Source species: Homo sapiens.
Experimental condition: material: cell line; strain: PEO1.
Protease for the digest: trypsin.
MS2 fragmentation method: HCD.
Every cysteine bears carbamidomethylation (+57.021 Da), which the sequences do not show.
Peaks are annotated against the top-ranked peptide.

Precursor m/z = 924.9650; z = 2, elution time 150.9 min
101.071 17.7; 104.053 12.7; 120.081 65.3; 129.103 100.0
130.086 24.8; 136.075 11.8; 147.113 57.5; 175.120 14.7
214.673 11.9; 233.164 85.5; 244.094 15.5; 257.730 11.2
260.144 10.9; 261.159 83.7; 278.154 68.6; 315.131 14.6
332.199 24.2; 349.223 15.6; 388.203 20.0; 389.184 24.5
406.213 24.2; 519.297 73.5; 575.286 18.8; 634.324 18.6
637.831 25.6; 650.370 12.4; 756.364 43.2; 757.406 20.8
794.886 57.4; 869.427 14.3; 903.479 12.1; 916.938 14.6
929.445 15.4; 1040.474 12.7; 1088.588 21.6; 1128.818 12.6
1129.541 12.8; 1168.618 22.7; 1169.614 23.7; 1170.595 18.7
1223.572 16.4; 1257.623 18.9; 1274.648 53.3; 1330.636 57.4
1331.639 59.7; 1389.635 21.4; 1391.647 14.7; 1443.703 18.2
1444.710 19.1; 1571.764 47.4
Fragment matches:
- 147.11: y1 +K
- 278.15: y2 +M
- 406.21: y3 +Q
- 519.30: y4 +I
- 634.32: y5 +D
- 1088.59: y9
- 1274.65: y11 +GE
- 637.83: y11++
- 794.89: y14++ +AQD
- 261.16: b2 +IF
- 332.20: b3 +A
- 575.29: b5 +QD
- 1330.64: b12
- 1443.70: b13 +I
- 1571.76: b14 +Q
- 129.10: y1-H2O
- 130.09: y1-NH3
- 260.14: y2-H2O
- 388.20: y3-H2O
- 389.18: y3-NH3
- 1257.62: y11-NH3
- 233.16: a2
- 244.09: internal QD
- 315.13: internal AQD
- 101.07: Imm-Q
- 104.05: Imm-M
- 120.08: Imm-F
- 1331.64: b12 iso1
- 1444.71: b13 iso1
Likeliest peptide: IFAQDGEGQRIDIQMK, confident, 99%
Mods: none | Formula: C79H129N23O26S | Matched intensity: 76% | Bond coverage: 9 of 15 | Source protein: Filamin-B (FLNB, O75369) | Precursor neutral mass: 1847.915 Da | Residues whose order the peaks leave open: I1-F2, Q4-D5, G6-E7, G8-I11